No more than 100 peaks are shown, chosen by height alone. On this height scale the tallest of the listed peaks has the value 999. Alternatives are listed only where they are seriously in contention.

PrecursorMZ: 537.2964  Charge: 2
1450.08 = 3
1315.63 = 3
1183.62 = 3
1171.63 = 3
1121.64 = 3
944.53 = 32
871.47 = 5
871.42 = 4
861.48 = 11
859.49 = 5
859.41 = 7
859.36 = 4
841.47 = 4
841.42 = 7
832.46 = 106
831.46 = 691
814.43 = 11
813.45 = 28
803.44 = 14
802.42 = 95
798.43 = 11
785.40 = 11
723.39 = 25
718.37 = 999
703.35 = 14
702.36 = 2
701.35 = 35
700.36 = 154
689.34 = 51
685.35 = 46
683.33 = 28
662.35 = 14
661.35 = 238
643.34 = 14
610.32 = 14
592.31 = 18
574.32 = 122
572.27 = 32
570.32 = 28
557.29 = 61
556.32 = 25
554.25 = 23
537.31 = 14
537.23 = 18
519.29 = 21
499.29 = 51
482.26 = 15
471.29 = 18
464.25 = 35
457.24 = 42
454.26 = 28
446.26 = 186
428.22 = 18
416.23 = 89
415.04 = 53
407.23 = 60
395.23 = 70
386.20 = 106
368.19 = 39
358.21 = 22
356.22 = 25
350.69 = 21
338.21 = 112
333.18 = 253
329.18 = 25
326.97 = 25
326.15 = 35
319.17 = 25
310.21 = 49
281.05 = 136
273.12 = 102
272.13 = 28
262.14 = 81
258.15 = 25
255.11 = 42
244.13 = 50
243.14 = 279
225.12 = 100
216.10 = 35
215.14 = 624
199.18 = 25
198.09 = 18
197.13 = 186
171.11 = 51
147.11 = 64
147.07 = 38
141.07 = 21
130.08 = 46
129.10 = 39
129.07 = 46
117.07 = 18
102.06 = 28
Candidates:
#1 ELLGSQIADK	99%
PTMs: none
Chemical formula: C46H80N12O17
Error: +1.7 ppm
Share of listed intensity explained: 79%
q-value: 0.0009
Protein match: Aminopeptidase (LOC101506534, A0A1S2Y9D8)
Protein positions: 517-526
Taxon: Cicer arietinum
Neutral mass: 1072.578 Da
Fragment assignments: 718.37 y7; 831.46 y8; 215.14 a2; 243.14 b2; 333.18 y3; 661.35 y6; 446.26 y4; 700.36 y7-H2O; 574.32 y5; 338.21 b3-H2O; 832.46 y8 M+1; 386.20 internal LGSQ; 273.12 internal GSQ; 225.12 b2-H2O; 416.23 y8++; 262.14 y2; 395.23 b4-H2O; 147.11 y1; 557.29 y5-NH3; 407.23 y8-H2O++; 171.11 internal LG; 244.13 y2-H2O; 130.08 y1-NH3; 255.11 internal GSQ-H2O; 129.10 y1-H2O; 216.10 internal SQ; 464.25 y9-NH3++; 701.35 y7-NH3; 944.53 y9; 102.06 a1; 813.45 y8-H2O; 258.15 internal LGS; 329.18 internal SQI; 356.22 b3; 556.32 y5-H2O; 723.39 b7-H2O; 350.69 y7-H2O++; 198.09 internal SQ-H2O; 482.26 b5-H2O; 610.32 b6-H2O; 643.34 y6-H2O; 814.43 y8-NH3; 702.36 y7-NH3 M+1

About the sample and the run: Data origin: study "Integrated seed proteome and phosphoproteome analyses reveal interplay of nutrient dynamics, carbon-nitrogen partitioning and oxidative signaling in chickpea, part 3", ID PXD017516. This sample is of Cicer arietinum origin. The protein sample was treated with trypsin for digestion. Instrument used: TripleTOF 6600.